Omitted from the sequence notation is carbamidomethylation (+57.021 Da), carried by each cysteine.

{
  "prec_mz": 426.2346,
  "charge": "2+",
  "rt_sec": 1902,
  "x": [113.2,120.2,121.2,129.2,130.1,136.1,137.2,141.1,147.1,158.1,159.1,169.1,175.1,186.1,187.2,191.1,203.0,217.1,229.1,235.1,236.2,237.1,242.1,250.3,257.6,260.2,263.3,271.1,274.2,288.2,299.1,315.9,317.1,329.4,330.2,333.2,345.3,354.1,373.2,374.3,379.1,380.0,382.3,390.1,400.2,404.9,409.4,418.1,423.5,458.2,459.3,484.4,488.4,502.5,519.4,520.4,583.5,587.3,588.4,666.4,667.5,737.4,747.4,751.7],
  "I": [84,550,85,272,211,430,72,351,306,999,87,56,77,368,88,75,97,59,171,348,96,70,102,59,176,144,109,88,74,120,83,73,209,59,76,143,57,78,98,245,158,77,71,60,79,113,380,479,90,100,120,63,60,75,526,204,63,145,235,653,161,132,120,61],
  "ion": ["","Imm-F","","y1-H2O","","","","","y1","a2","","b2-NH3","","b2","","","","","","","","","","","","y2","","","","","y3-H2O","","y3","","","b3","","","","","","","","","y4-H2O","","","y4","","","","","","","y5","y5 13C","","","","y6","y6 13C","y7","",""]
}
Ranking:
* NAFTTGLK - 0.99
PTMs: none; Molecular formula: C38H62N10O12; Monoisotopic mass: 850.4549 Da; Precursor error: -0.3 ppm; Share of listed intensity explained: 48%; Protein match: Maleylacetoacetate isomerase (maiA, A0AAX3W8V9); Protein positions: 133-140; Protein's organism: Methylorubrum extorquens; Precursor neutral mass: 850.455 Da; Stretches of unproven order: none

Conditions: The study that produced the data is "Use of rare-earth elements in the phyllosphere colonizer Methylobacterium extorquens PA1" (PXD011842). The sample comes from Methylorubrum extorquens PA1. The sample: strain: PA1; material: bacterial cells. Protein digestion was performed with trypsin. Instrument = Orbitrap Fusion; fragmentation = HCD. MS2 resolution: low (0.5 m/z tolerance).